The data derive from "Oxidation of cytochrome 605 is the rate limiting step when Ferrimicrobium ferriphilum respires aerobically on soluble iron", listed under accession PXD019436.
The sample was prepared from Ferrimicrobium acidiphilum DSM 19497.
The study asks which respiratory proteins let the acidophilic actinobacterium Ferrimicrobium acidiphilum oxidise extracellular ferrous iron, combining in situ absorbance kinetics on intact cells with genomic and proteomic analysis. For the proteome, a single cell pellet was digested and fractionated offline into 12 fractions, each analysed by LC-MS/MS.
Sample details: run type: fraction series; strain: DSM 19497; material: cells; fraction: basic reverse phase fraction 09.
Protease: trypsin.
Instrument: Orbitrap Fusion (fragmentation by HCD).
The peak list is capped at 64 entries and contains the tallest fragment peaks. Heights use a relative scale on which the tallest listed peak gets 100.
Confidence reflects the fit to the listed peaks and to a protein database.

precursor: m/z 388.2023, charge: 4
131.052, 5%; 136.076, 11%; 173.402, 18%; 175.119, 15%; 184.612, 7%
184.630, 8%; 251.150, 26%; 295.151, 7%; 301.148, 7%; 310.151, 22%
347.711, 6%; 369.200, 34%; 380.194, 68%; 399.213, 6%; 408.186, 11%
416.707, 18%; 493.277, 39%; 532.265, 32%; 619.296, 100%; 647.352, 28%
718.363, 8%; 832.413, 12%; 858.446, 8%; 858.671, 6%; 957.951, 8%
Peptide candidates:
1) IHELPGAGGVSYGHR (prob. 99%)
Modified residues: none
Chemical formula: C68H104N22O20
Calculated monoisotopic mass: 1548.7797 Da
Precursor error: +0.2 ppm
Bonds covered: 10 of 14
What each peak is: 175.119 y1, 369.200 y3, 532.265 y4, 619.296 y5, 310.151 y5^2+, 718.363 y6, 832.413 y8, 416.707 y8^2+, 251.150 b2, 380.194 b3, 493.277 b4, 647.352 b6, 295.151 y2-NH3, 301.148 y5-H2O^2+, 136.076 Y immonium